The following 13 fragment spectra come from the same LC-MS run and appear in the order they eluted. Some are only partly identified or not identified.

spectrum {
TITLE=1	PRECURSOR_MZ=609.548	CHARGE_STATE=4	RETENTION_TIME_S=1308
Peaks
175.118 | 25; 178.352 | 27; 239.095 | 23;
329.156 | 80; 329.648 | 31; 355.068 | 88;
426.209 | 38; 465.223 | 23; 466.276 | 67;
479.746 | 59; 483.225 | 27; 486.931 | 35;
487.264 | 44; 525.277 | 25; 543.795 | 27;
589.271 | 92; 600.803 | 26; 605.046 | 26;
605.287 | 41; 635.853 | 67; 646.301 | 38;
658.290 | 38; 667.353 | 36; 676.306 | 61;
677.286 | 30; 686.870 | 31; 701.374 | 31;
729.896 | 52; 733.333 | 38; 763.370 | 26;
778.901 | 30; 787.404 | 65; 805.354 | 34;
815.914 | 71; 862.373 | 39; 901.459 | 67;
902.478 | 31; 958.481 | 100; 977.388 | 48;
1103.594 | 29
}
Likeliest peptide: RGDPYSEGDSTALKPH[+57.0215]SNPPPR - 0.75
Annotation:
958.481,y8
589.271,b5
329.156,b3
815.914,y15++
635.853,y11++
466.276,y4
787.404,y14++
676.306,b6
479.746,y8++
729.896,y13++
977.388,b9
487.264,y13+++ 13C
605.287,precursor-NH3++++
862.373,b8
658.290,b6-H2O
426.209,b4
667.353,y6
486.931,y13+++
805.354,b7
329.648,b6-H2O++
778.901,y14-NH3++
543.795,y9++
605.046,precursor-H2O++++
175.118,y1
525.277,y14+++

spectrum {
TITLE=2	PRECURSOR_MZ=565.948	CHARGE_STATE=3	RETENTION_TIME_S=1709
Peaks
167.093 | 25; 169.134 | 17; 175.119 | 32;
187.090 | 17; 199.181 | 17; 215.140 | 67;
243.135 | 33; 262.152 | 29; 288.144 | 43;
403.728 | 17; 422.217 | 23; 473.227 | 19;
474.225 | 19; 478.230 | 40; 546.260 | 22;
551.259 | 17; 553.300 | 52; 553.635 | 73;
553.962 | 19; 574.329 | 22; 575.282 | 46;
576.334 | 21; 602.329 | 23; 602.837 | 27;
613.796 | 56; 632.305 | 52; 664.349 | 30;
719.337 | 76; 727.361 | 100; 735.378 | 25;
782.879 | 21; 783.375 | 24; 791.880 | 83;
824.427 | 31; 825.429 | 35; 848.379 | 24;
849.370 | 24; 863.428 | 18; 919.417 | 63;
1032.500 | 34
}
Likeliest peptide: LENIH[+57.0215]IAESGPSESR - 0.90
Annotation:
727.361,y13++
791.880,y14++
719.337,y7
215.140,a2
919.417,y9
613.796,y11++
632.305,y6
575.282,y5
288.144,y5++
478.230,y4
1032.500,y10
243.135,b2
175.119,y1
664.349,b5
262.152,y2
848.379,y8
783.375,y14-NH3++
422.217,NIH[+57.0215] internal
782.879,y14-H2O++
551.259,ENIH[+57.0215] internal

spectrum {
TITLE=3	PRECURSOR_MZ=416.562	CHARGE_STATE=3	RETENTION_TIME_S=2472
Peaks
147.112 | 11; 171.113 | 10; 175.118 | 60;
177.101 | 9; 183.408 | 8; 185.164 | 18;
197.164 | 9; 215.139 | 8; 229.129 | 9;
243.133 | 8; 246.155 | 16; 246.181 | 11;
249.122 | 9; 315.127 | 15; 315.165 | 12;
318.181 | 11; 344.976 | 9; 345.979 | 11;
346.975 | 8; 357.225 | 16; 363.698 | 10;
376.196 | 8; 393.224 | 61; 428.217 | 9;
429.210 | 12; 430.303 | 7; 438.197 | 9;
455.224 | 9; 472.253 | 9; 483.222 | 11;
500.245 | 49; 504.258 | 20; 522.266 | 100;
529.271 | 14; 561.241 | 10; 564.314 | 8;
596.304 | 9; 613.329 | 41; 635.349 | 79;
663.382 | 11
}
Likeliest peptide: [+57.0215]-KENALLEFAR - 0.60; or KE[+57.0215]NALLEFAR - 0.10
The fragments leave the site open.
Annotation, taking the likeliest candidate:
522.266,y4
635.349,y5
393.224,y3
175.118,y1
500.245,b4
613.329,b5
504.258,y4-H2O
246.155,y2
315.127,ENA internal
429.210,b3
315.165,b2
483.222,b4-NH3
318.181,y5++
229.129,y2-NH3
472.253,a4
596.304,b5-NH3
215.139,LE-CO internal
376.196,y3-NH3
243.133,LE internal

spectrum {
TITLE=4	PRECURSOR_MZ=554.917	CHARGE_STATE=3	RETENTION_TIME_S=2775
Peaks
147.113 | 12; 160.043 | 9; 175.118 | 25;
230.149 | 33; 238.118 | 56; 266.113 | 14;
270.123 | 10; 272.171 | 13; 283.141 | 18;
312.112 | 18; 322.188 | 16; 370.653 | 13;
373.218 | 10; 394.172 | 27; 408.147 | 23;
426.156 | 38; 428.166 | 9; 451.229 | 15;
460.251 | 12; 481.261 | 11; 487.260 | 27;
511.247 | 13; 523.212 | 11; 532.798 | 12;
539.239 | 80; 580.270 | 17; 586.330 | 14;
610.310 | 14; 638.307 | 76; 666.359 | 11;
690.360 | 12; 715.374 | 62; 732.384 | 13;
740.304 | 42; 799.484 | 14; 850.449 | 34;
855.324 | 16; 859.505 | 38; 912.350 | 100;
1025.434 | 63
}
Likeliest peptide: [+43.0058]-HMNLVLGDC[+57.0215]EEFR - 0.85
Annotation:
912.350,y7
539.239,b4
638.307,b5
1025.434,y8
740.304,y5
426.156,b3
175.118,y1
408.147,b3-H2O
312.112,b2
580.270,y4
855.324,y6
322.188,y2
451.229,y3
610.310,a5
370.653,y5++
511.247,a4
270.123,b4++
428.166,y6++

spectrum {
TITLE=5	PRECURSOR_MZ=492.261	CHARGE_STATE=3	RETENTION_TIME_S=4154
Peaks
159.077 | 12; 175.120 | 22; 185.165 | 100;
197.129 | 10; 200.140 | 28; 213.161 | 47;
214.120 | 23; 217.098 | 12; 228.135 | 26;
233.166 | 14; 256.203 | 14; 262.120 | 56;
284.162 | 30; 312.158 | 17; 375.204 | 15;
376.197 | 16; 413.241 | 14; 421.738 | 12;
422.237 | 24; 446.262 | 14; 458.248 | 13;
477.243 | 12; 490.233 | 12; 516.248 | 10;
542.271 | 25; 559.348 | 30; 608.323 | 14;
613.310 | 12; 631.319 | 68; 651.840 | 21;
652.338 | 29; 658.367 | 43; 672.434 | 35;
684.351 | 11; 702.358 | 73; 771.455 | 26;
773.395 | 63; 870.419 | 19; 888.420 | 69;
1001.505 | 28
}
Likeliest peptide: VLFNLDAAAT[-18.0106]TSNR - 0.85
Annotation:
185.165,a2
702.358,y7
888.420,y9
631.319,y6
773.395,y8
262.120,FN internal
213.161,b2
1001.505,y10
200.140,NL-CO internal
228.135,NL internal
542.271,y5-H2O
214.120,AAA internal
175.120,y1
376.197,y3
375.204,LFN internal
477.243,y4
613.310,y6-H2O
490.233,FNLD internal
684.351,y7-H2O

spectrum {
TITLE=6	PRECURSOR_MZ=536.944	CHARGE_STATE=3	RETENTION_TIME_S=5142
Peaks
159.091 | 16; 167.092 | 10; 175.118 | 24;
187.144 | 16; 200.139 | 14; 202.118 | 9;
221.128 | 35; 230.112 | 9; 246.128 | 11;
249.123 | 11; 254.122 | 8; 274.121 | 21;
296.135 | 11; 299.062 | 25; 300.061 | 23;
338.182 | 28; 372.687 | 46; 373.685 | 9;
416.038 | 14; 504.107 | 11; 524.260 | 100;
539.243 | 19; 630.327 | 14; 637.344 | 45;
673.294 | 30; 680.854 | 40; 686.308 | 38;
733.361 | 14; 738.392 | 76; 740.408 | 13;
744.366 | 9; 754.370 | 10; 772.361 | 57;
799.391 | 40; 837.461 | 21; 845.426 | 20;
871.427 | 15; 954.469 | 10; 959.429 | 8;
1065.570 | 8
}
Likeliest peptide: TFTH[+57.0215]EVVTLWYR - 0.70
Annotation:
524.260,y3
738.392,y5
772.361,b6
637.344,y4
680.854,y10++
221.128,a2
673.294,b5
338.182,y2
175.118,y1
837.461,y6
159.091,imm(W)
871.427,b7
630.327,y9++
296.135,TH[+57.0215] internal
249.123,b2
954.469,b8-H2O
744.366,a6
254.122,y3-NH3++
1065.570,y8

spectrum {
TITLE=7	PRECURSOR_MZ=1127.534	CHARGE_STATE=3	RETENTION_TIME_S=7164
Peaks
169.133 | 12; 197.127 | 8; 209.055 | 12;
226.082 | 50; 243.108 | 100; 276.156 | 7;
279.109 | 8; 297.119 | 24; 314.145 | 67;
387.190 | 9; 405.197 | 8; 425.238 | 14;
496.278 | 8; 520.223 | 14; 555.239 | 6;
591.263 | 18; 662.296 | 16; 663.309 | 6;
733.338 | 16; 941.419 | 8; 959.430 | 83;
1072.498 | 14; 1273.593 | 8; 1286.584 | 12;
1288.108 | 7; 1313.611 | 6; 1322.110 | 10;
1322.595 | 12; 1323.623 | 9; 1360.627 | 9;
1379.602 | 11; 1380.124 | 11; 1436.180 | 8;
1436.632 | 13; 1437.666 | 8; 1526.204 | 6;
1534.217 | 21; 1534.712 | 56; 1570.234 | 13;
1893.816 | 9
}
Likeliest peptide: NQAPVLDAPFAN[-17.0265]HLGNGYSASSNLPEAAADEEK - 0.20; or NQAPVLDAPFANHLGN[-17.0265]GYSASSNLPEAAADEEK - 0.20
The fragments leave the site open.
Annotation, taking the likeliest candidate:
243.108,b2
959.430,y9
314.145,b3
1534.712,y30++ 13C
226.082,b2-NH3
297.119,b3-NH3
1534.217,y30++
591.263,y5
662.296,y6
733.338,y7
1072.498,y10
520.223,y4
425.238,PVLD internal
169.133,PV-CO internal
1286.584,y25++
1379.602,y27++
1322.110,y26++
387.190,y3-H2O
1360.627,y13
941.419,y9-H2O
405.197,y3
197.127,PV internal
496.278,PVLDA internal
1273.593,y12
276.156,y2
555.239,PEAAAD internal

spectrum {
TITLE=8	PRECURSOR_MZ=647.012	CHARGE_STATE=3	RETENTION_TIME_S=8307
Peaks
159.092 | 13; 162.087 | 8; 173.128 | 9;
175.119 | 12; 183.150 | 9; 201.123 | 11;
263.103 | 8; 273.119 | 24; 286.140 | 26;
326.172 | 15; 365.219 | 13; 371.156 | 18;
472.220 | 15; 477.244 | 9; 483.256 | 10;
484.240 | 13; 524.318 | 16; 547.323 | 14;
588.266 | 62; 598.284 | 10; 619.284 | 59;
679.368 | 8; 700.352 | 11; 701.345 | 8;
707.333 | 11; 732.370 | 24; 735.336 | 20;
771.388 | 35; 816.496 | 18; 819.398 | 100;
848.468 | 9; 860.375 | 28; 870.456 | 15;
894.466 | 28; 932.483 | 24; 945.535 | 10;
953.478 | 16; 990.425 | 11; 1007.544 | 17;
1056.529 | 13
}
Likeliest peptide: GQKPLPGTDIISLFED[-18.0106]AR - 0.25; or GQKPLPGTDIISLFE[-18.0106]DAR - 0.15
The fragments leave the site open.
Annotation, taking the likeliest candidate:
819.398,y7
619.284,y5
894.466,b9
732.370,y6
932.483,y8
371.156,PGTD internal
1007.544,b10
524.318,b5
472.220,y4
365.219,PLPG internal
484.240,PGTDI internal
175.119,y1

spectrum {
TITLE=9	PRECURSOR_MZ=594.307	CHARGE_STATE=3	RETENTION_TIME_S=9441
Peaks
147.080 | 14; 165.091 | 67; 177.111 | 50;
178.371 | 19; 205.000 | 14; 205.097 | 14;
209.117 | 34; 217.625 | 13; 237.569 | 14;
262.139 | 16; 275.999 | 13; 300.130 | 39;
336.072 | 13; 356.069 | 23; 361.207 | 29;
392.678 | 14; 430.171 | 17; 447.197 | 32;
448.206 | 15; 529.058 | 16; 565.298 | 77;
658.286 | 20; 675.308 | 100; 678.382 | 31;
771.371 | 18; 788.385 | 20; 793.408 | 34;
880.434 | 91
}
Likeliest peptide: [+57.0215]-NQFLDLLSDIGFVDK - 0.70
Annotation:
675.308,b5
880.434,y8
565.298,y5
300.130,b2
793.408,y7
447.197,b3
678.382,y6
361.207,y3
788.385,b6
658.286,b5-NH3
771.371,b6-NH3
430.171,b3-NH3
262.139,y2
205.097,GF internal

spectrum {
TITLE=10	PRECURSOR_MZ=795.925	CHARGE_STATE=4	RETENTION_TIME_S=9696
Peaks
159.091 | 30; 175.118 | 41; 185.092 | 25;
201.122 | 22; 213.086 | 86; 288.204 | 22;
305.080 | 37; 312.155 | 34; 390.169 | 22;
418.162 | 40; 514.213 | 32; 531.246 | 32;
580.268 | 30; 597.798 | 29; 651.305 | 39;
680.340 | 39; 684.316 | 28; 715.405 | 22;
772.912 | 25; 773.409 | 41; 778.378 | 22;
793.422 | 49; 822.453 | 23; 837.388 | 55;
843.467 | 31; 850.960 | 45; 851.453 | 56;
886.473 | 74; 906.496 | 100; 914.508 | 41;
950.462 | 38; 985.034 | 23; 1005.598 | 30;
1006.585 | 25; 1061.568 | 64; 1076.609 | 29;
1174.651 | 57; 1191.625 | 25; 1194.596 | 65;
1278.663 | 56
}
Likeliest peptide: ILNHLLALTTHAMDVGALTPFLWAFEER via the M+1 peak - 0.90
Annotation:
886.473,b17++
1194.596,y9
837.388,y6
850.960,b16++
175.118,y1
773.409,b14++ 13C
651.305,y5
950.462,y7
580.268,y4
159.091,imm(W)
597.798,y9++
772.912,b14++
985.034,b19-NH3++
822.453,b15++
715.405,b13++

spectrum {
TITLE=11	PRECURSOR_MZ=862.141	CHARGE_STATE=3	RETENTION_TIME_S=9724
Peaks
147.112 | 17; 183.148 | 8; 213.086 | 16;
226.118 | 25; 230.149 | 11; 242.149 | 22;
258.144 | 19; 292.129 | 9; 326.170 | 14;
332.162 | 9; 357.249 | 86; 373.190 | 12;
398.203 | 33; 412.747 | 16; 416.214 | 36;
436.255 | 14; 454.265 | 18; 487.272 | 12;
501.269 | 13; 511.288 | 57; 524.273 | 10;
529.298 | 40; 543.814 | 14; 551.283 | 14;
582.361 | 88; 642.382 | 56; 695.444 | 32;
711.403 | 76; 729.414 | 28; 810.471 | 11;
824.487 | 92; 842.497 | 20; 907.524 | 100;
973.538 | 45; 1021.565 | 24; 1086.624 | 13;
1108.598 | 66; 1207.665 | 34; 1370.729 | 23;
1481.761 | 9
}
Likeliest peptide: [+57.0215]-ISGTLLSLMIQYVSNPDLPQPLK - 0.65
Annotation:
907.524,y8
824.487,b8-H2O
582.361,y5
357.249,y3
711.403,b7-H2O
1108.598,y10
511.288,y9++
642.382,b6
973.538,b9
529.298,b5
416.214,b4
1207.665,y11
398.203,b4-H2O
695.444,y6
729.414,b7
226.118,PQ internal
1021.565,y9
1370.729,y12
242.149,IQ internal
842.497,b8
258.144,b2
454.265,y8++
147.112,y1
213.086,PD internal
326.170,PDL internal
436.255,LPQP internal
551.283,PDLPQ internal
1086.624,b10
373.190,MIQ internal
230.149,a2
810.471,y7
332.162,SLM internal
292.129,QY internal
1481.761,y13-NH3

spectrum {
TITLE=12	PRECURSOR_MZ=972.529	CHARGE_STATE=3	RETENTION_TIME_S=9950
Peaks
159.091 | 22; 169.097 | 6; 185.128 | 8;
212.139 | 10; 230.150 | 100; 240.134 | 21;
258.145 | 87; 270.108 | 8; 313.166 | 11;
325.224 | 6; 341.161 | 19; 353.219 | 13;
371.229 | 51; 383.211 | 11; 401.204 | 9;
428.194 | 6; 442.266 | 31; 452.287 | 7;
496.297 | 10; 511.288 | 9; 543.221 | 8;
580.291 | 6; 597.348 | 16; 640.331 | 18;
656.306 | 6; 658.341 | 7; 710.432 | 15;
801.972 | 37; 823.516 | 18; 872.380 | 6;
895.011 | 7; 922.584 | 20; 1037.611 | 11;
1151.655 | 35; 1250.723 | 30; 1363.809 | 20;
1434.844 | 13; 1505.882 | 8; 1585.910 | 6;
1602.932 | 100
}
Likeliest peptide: [+57.0215]-SIIASELSDPGWPAALVNDVLLTLHAR - 0.75
Annotation:
1602.932,y15
230.150,a2
258.145,b2
371.229,b3
801.972,y15++
1151.655,y10
442.266,b4
1250.723,y11
159.091,imm(W)
240.134,b2-H2O
922.584,y8
1363.809,y12
341.161,PGW internal
640.331,b6-H2O
823.516,y7
597.348,y5
710.432,y6
1434.844,y13
353.219,b3-H2O
1037.611,y9
496.297,y4
511.288,b5-H2O
401.204,IASE internal
185.128,IA internal
270.108,DPG internal
1505.882,y14
895.011,y16++
658.341,b6
452.287,PAALV internal
580.291,PGWPAA internal
1585.910,y15-NH3
169.097,PA internal

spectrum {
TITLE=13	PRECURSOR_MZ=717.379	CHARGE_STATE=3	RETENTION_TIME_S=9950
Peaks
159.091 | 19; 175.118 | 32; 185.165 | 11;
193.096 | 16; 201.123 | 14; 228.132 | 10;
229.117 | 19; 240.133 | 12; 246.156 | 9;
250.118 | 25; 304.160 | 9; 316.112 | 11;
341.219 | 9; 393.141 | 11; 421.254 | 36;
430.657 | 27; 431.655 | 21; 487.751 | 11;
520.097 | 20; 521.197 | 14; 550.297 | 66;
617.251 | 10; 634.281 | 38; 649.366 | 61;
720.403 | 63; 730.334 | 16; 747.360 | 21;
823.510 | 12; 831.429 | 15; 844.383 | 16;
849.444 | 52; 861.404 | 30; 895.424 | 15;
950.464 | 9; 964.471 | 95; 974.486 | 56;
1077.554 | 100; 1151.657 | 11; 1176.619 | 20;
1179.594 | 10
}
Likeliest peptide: [+57.0215]-GYDQLLNLVLDEAVEFVR - 0.35; or GYD[+57.0215]QLLNLVLDEAVEFVR - 0.25
The fragments leave the site open.
Annotation, taking the likeliest candidate:
1077.554,y9
964.471,y8
550.297,y4
720.403,y6
649.366,y5
974.486,b8
849.444,y7
634.281,b5
421.254,y3
175.118,y1
861.404,b7
250.118,a2
747.360,b6
1176.619,y10
229.117,LD internal
844.383,b7-NH3
730.334,b6-NH3
831.429,y7-H2O
521.197,b4
201.123,LD-CO internal
316.112,DEA internal
393.141,b3
617.251,b5-NH3
228.132,LN internal
341.219,LLN internal

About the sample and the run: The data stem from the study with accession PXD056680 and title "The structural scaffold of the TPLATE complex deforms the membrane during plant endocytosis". Taxon: Arabidopsis thaliana. Protease used: trypsin.